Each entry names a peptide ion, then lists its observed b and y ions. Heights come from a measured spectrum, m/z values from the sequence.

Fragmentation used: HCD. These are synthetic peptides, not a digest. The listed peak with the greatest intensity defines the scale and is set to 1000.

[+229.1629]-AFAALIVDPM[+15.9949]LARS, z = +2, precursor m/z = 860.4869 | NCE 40
590.350, 1000 [b4+]
703.434, 750 [b5+]
301.207, 722 [b1+]
519.313, 667 [b3+]
448.276, 583 [b2+]
816.518, 306 [b6+]
690.360, 278 [y6+]
1030.613, 278 [b8+]
446.272, 111 [y4+]
915.586, 83 [b7+]
262.151, 56 [y2+]
333.188, 56 [y3+]

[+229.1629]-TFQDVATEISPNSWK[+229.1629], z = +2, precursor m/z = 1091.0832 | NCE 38
721.372, 1000 [b4+]
376.276, 520 [y1+]
860.483, 490 [y5+]
331.218, 330 [b1+]
649.387, 260 [y3+]
947.515, 260 [y6+]
820.440, 250 [b5+]
562.355, 240 [y2+]
891.477, 220 [b6+]
1121.568, 200 [b8+]
478.286, 180 [b2+]
606.345, 180 [b3+]
992.525, 100 [b7+]
1060.599, 90 [y7+]
1234.652, 90 [b9+]
1290.689, 60 [y9+]
1321.684, 60 [b10+]
1189.641, 50 [y8+]
1361.726, 50 [y10+]
763.430, 40 [y4+]
1460.795, 30 [y11+]
1575.822, 20 [y12+]

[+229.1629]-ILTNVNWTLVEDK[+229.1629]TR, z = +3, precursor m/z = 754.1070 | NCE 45
671.429, 1000 [b4+]
343.254, 820 [b1+]
456.338, 580 [b2+]
557.386, 460 [b3+]
633.424, 380 [y3+]
884.540, 370 [b6+]
175.119, 340 [y1+]
770.497, 310 [b5+]
1089.646, 190 [y7+]
317.216, 180 [y3++]
976.562, 180 [y6+]
1190.694, 170 [y8+]
748.451, 150 [y4+]
877.494, 150 [y5+]
276.167, 80 [y2+]
959.533, 70 [y14++]
1376.774, 70 [y9+]
374.729, 50 [y4++]
1490.816, 50 [y10+]
688.890, 30 [y9++]
1070.620, 30 [b7+]
488.785, 20 [y6++]
545.327, 20 [y7++]
595.851, 20 [y8++]
1171.667, 20 [b8+]
439.251, 10 [y5++]
745.912, 10 [y10++]
1589.885, 10 [y11+]
1703.928, 10 [y12+]

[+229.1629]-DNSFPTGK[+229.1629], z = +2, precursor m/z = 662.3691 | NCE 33
631.398, 1000 [y4+]
693.341, 490 [b4+]
345.197, 370 [b1+]
546.272, 280 [b3+]
979.541, 180 [y7+]
778.466, 150 [y5+]
376.276, 140 [y1+]
433.297, 140 [y2+]
459.240, 140 [b2+]
865.498, 80 [y6+]
534.345, 60 [y3+]
891.441, 60 [b6+]
948.462, 30 [b7+]

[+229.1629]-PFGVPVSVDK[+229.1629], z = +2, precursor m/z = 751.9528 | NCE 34
630.381, 1000 [b4+]
873.524, 950 [y6+]
376.276, 830 [y1+]
531.313, 470 [b3+]
474.291, 180 [b2+]
677.403, 180 [y4+]
1127.630, 150 [b9+]
491.303, 140 [y2+]
1029.614, 100 [y8+]
826.502, 70 [b6+]
590.371, 60 [y3+]
913.534, 40 [b7+]
972.593, 40 [y7+]
1176.683, 40 [y9+]
776.472, 30 [y5+]
727.434, 20 [b5+]
1012.603, 20 [b8+]
327.223, 10 [b1+]
437.266, 10 [y6++]

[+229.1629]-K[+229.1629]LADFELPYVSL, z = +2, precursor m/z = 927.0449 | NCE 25
817.982, 1000 [b10++]
768.447, 730 [b9++]
638.389, 530 [b7++]
1275.771, 520 [b7+]
578.318, 380 [y5+]
861.498, 310 [b11++]
686.916, 190 [b8++]
581.847, 120 [b6++]
1162.687, 120 [b6+]
886.576, 90 [b4+]
691.403, 50 [y6+]
219.134, 30 [y2+]
318.202, 30 [y3+]
967.513, 20 [y8+]
1033.645, 20 [b5+]
1535.887, 20 [b9+]
587.428, 10 [b1+]
771.549, 10 [b3+]

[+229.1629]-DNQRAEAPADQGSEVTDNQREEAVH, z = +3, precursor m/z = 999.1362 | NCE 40
156.077, 1000 [y1+]
649.320, 620 [b10++]
472.243, 260 [b6++]
345.197, 180 [b1+]
1297.613, 180 [y11+]
982.470, 140 [y8+]
587.299, 130 [b3+]
943.479, 130 [b6+]
255.145, 110 [y2+]
372.204, 100 [b4++]
459.240, 100 [b2+]
849.898, 100 [b14++]
591.807, 90 [b9++]
713.831, 80 [y12++]
785.376, 80 [b13++]
556.288, 70 [b8++]
713.350, 70 [b11++]
741.860, 70 [b12++]
507.762, 60 [b7++]
1198.545, 60 [y10+]
743.400, 50 [b4+]
1014.517, 50 [b7+]
326.182, 40 [y3+]
1097.497, 30 [y9+]

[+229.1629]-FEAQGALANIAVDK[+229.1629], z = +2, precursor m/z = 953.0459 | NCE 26
376.276, 1000 [y1+]
705.377, 270 [b4+]
491.303, 260 [y2+]
946.520, 260 [b7+]
959.572, 260 [y7+]
661.408, 250 [y4+]
506.281, 240 [b2+]
833.435, 210 [b6+]
577.318, 180 [b3+]
888.535, 180 [y6+]
1017.557, 180 [b8+]
1529.816, 160 [b13+]
590.371, 140 [y3+]
1200.715, 140 [y10+]
1072.656, 130 [y8+]
377.239, 120 [b1+]
1244.684, 110 [b10+]
762.398, 80 [b5+]
774.492, 80 [y5+]
1131.600, 70 [b9+]
1414.789, 70 [b12+]
1315.721, 60 [b11+]
1399.811, 60 [y12+]
1143.693, 50 [y9+]
1328.774, 40 [y11+]
1528.853, 40 [y13+]

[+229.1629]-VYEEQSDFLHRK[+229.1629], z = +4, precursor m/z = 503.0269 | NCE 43
329.239, 1000 [b1+]
492.302, 840 [b2+]
621.345, 610 [b3+]
465.298, 570 [y5++]
376.276, 470 [y1+]
566.327, 360 [y7++]
750.387, 150 [b4+]
522.811, 140 [y6++]
335.222, 130 [y3++]
630.357, 130 [y8++]
391.764, 100 [y4++]
266.692, 50 [y2++]

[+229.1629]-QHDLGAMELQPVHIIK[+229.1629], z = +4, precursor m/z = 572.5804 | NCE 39
305.661, 1000 [b3++]
390.714, 510 [b5++]
489.360, 360 [y2+]
426.232, 280 [b6++]
376.276, 230 [y1+]
248.147, 220 [b2++]
370.255, 190 [y4++]
602.444, 170 [y3+]
358.229, 150 [b1+]
556.274, 150 [b8++]
610.315, 150 [b3+]
468.316, 130 [y6++]
362.203, 120 [b4++]
739.503, 100 [y4+]
935.624, 100 [y6+]
495.288, 70 [b2+]
491.753, 50 [b7++]
851.457, 40 [b6+]
612.816, 30 [b9++]
780.420, 30 [b5+]
588.887, 20 [y8++]
653.408, 20 [y9++]
718.928, 20 [y10++]
723.399, 20 [b4+]
838.571, 20 [y5+]
419.789, 10 [y5++]
676.845, 10 [b10++]
782.958, 10 [y12++]

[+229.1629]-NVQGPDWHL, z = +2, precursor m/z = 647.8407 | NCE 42
344.213, 1000 [b1+]
840.441, 980 [b6+]
269.161, 970 [y2+]
443.282, 770 [b2+]
571.340, 680 [b3+]
628.362, 420 [b4+]
455.240, 60 [y3+]
1026.521, 40 [b7+]
725.414, 20 [b5+]
667.320, 10 [y5+]
724.341, 10 [y6+]